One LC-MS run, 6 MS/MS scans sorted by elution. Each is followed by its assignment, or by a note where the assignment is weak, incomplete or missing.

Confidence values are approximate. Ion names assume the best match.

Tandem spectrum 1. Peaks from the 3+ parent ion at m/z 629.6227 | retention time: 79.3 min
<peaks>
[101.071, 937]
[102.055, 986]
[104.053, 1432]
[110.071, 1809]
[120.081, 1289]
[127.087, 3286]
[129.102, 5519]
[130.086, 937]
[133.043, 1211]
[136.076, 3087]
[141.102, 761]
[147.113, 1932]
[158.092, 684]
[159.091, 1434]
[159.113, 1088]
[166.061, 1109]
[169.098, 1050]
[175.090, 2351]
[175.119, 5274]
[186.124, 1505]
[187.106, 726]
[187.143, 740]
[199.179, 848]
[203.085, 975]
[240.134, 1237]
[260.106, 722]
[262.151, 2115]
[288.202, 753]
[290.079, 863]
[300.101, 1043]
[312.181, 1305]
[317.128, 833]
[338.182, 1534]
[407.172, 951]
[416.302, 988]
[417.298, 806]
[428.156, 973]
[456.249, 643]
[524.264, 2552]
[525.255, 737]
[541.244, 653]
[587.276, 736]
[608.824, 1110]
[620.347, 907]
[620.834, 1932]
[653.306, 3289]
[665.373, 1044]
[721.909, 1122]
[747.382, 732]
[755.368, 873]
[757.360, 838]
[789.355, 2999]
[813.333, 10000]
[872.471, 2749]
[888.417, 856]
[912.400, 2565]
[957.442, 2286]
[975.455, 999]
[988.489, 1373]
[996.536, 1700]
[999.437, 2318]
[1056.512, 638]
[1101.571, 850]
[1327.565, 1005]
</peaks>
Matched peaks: 175.119 -> y1 +R, 338.182 -> y2 +Y, 524.264 -> y3 +W, 653.306 -> y4 +E, 813.333 -> y5 +C[Carbamidomethyl], 407.172 -> y5^2, 912.400 -> y6 +V, 999.437 -> y7 +S, 1327.565 -> y11, 203.085 -> b2 +AM, 789.355 -> b8, 888.417 -> b9 +V, 975.455 -> b10 +S, 158.092 -> y1-NH3, 541.244 -> y8-NH3^2, 957.442 -> b10-H2O, 1056.512 -> b11-H2O, 175.090 -> a2, 159.113 -> internal-VS-CO, 169.098 -> internal-VS-H2O, 187.106 -> internal-VS, 260.106 -> internal-VC[Carbamidomethyl], 290.079 -> internal-C[Carbamidomethyl]E, 102.055 -> immonium E, 104.053 -> immonium M, 133.043 -> immonium C(cam), 136.076 -> immonium Y, 159.091 -> immonium W
First choice: AMTAK[Carbamidomethyl]GGDVSVC[Carbamidomethyl]EWYR - tentative, 45%; else [Carbamidomethyl]-AMTAKGGDVSVC[Carbamidomethyl]EWYR - doubtful, 20%

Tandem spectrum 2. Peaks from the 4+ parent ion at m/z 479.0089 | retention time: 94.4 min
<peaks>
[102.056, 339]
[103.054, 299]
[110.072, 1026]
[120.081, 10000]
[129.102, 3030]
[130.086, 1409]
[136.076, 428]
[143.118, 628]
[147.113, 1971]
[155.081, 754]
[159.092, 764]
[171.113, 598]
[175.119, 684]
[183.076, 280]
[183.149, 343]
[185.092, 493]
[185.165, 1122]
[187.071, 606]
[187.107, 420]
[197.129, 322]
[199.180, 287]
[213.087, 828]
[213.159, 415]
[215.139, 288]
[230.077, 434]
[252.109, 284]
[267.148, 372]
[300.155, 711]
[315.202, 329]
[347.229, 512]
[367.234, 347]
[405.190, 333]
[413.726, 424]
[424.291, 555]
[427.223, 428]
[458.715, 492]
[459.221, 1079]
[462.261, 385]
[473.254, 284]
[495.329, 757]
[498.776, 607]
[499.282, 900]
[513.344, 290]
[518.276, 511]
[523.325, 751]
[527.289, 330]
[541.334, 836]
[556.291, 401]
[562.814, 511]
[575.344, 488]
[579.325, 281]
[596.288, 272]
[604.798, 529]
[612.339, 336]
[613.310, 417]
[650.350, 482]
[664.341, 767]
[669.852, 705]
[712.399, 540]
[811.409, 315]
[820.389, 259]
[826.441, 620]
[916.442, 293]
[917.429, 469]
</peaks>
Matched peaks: 147.113 -> y1 +K, 347.229 -> y3 +SL, 462.261 -> y4 +D, 575.344 -> y5 +L, 712.399 -> y6 +H, 826.441 -> y7 +N, 413.726 -> y7^2, 498.776 -> y9^2 +GL, 556.291 -> y10^2 +D, 613.310 -> y11^2 +N, 541.334 -> b5, 669.852 -> b12^2, 130.086 -> y1-NH3, 604.798 -> y11-NH3^2, 523.325 -> b5-H2O, 129.102 -> a1, 143.118 -> internal-GL-CO, 171.113 -> internal-GL, 185.165 -> internal-VI-CO, 197.129 -> internal-IT-H2O, 213.159 -> internal-VI, 215.139 -> internal-IT, 230.077 -> internal-ND, 252.109 -> internal-NH, 110.072 -> immonium H, 120.081 -> immonium F
First choice: [Formyl]-KVITAFNDGLNHLDSLK - tentative, 45%; else KVIT[Formyl]AFNDGLNHLDSLK - doubtful, 20%; else K[Formyl]VITAFNDGLNHLDSLK - doubtful, 20%

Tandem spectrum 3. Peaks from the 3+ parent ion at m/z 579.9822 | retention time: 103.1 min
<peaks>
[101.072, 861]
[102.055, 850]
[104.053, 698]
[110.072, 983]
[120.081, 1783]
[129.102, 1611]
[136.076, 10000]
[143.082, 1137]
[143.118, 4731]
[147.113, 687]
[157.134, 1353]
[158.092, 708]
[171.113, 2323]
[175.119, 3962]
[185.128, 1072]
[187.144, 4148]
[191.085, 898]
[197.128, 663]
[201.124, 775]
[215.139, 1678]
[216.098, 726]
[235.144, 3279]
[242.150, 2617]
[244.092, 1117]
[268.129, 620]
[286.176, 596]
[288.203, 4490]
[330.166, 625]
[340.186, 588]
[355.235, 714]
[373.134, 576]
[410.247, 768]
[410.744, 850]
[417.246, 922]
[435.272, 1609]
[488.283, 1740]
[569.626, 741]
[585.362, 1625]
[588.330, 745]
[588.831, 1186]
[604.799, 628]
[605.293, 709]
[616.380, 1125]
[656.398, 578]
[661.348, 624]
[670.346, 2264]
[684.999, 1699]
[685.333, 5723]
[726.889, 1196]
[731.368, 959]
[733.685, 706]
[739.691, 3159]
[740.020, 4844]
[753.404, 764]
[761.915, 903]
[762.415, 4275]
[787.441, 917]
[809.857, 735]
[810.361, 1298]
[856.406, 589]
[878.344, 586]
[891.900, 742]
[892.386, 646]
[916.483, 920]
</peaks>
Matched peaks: 175.119 -> y1 +R, 288.203 -> y2 +L, 417.246 -> y3 +E, 488.283 -> y4 +A, 616.380 -> y5 +K, 856.406 -> y7 +SE[Cation:Al], 670.346 -> y11^2, 726.889 -> y12^2 +I, 762.415 -> y13^2 +A, 215.139 -> b2 +TL, 286.176 -> b3 +A, 661.348 -> b12^2, 158.092 -> y1-NH3, 604.799 -> y10-H2O^2, 605.293 -> y10-NH3^2, 753.404 -> y13-H2O^2, 197.128 -> b2-H2O, 187.144 -> a2, 330.166 -> internal-IES, 355.235 -> internal-ILQ, 101.072 -> immonium Q, 102.055 -> immonium E
First choice: TLAILQIESEKAELR and an aluminium ion in place of three protons (+23.958 Da), position not fixed by the fragments - fairly confident, 90%

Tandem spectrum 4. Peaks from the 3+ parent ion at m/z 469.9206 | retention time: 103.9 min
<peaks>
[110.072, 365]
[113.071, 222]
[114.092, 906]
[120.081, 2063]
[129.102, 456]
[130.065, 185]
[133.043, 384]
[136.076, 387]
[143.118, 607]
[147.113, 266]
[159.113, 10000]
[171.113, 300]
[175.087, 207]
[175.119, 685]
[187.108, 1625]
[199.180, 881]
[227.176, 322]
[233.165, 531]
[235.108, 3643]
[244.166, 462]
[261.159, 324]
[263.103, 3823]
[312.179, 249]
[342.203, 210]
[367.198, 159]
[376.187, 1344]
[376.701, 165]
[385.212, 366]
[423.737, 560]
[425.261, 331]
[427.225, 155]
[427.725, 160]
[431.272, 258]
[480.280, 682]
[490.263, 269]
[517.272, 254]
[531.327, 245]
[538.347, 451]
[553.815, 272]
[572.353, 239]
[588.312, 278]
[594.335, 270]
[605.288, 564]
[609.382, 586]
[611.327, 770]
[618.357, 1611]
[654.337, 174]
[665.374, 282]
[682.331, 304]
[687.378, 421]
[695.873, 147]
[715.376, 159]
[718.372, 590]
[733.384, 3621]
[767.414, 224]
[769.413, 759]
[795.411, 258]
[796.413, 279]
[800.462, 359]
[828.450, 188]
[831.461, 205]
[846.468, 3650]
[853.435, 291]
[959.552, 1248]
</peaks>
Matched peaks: 147.113 -> y1 +K, 531.327 -> y4 +S[Formyl]LR, 618.357 -> y5 +S, 733.384 -> y6 +D, 367.198 -> y6^2, 846.468 -> y7 +L, 423.737 -> y7^2, 959.552 -> y8 +L, 480.280 -> y8^2, 553.815 -> y9^2 +F, 611.327 -> y10^2 +D, 187.108 -> b2 +SV, 129.102 -> y1-H2O, 715.376 -> y6-H2O, 828.450 -> y7-H2O, 159.113 -> a2, 199.180 -> internal-LL-CO, 227.176 -> internal-LL, 233.165 -> internal-FL-CO, 235.108 -> internal-DF-CO, 261.159 -> internal-FL, 263.103 -> internal-DF, 342.203 -> internal-LLD, 376.187 -> internal-DFL, 120.081 -> immonium F
First choice: SVDFLLDSS[Formyl]LRK - leaning, 80%; else SVDFLLDS[Formyl]SLRK - doubtful, 5%

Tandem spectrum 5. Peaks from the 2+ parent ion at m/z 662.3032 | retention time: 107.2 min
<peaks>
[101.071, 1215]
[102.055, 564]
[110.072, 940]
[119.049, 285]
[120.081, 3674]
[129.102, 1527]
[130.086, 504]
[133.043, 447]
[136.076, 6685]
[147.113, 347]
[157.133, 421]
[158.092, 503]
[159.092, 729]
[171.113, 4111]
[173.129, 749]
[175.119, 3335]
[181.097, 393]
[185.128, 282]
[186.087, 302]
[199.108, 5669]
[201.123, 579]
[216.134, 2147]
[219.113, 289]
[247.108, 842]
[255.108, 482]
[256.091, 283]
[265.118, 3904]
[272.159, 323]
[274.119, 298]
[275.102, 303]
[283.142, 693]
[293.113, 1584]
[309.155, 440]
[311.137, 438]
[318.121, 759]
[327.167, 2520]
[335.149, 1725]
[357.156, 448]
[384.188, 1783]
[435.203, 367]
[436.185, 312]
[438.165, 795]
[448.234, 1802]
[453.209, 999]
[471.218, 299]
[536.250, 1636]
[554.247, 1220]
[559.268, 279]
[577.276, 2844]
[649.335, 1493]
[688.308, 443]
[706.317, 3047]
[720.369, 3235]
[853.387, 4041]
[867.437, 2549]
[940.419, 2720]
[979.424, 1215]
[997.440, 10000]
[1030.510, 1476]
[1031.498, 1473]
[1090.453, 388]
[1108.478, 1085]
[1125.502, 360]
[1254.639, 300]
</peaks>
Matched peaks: 175.119 -> y1 +R, 335.149 -> y2 +C[Carbamidomethyl], 448.234 -> y3 +L, 577.276 -> y4 +E, 706.317 -> y5 +E, 853.387 -> y6 +F, 940.419 -> y7 +S, 997.440 -> y8 +G, 1125.502 -> y9 +Q, 199.108 -> b2 +[Formyl]-GL, 327.167 -> b3 +Q, 384.188 -> b4 +G, 471.218 -> b5 +S, 158.092 -> y1-NH3, 318.121 -> y2-NH3, 559.268 -> y4-H2O, 688.308 -> y5-H2O, 979.424 -> y8-H2O, 1108.478 -> y9-NH3, 554.247 -> y9-H2O^2, 181.097 -> b2-H2O, 309.155 -> b3-H2O, 453.209 -> b5-H2O, 171.113 -> a2, 186.087 -> internal-QG, 274.119 -> internal-LC[Carbamidomethyl], 101.071 -> immonium Q, 102.055 -> immonium E, 120.081 -> immonium F, 133.043 -> immonium C(cam)
First choice: [Formyl]-GLQGSFEELC[Carbamidomethyl]R - fairly confident, 85%
Mass error: -0.5 ppm
Order not fixed by the main ion series: G1-L2

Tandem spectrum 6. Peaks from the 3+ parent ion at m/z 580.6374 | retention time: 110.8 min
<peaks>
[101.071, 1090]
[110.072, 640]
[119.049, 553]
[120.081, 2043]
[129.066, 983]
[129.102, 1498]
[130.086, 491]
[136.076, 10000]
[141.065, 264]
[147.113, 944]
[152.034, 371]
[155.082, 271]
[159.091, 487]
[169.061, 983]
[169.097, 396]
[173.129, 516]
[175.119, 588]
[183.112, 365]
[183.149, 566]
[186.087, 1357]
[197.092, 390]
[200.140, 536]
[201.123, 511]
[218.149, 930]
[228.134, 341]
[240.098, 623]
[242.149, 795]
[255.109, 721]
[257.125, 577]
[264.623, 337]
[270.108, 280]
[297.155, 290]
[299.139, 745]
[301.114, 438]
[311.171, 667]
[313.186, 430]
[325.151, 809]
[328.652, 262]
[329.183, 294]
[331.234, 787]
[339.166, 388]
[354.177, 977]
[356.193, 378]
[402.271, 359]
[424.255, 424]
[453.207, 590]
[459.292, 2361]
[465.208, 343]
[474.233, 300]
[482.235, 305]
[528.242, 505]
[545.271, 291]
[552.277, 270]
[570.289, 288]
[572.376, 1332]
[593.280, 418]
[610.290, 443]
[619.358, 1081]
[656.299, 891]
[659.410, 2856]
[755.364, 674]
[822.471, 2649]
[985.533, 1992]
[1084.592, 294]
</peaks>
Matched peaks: 147.113 -> y1 +K, 218.149 -> y2 +A, 331.234 -> y3 +L, 402.271 -> y4 +A, 459.292 -> y5 +G, 572.376 -> y6 +I, 659.410 -> y7 +S, 822.471 -> y8 +Y, 985.533 -> y9 +Y, 186.087 -> b2 +GQ, 301.114 -> b3 +S[Formyl], 528.242 -> b5 +VQ, 656.299 -> b6 +Q, 755.364 -> b7 +V, 129.102 -> y1-H2O, 130.086 -> y1-NH3, 200.140 -> y2-H2O, 201.123 -> y2-NH3, 169.061 -> b2-NH3, 129.066 -> internal-GA, 228.134 -> internal-VQ, 242.149 -> internal-IGA, 257.125 -> internal-QQ, 313.186 -> internal-GALA, 329.183 -> internal-SIGA, 356.193 -> internal-VQQ, 101.071 -> immonium Q, 136.076 -> immonium Y
First choice: GQS[Formyl]VQQVYYSIGALAK - leaning, 70%

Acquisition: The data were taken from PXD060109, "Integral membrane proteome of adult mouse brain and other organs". Sample species: Mus musculus. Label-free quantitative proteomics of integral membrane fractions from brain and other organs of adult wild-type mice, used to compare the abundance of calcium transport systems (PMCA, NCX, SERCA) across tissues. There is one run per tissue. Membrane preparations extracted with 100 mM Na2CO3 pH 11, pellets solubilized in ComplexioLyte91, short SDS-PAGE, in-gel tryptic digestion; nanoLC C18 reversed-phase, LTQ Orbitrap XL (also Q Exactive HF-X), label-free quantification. Sample details: genotype: wild type; material: heart; extract: integral membrane fraction (carbonate-extracted); time: adult. Protease for the digest: trypsin.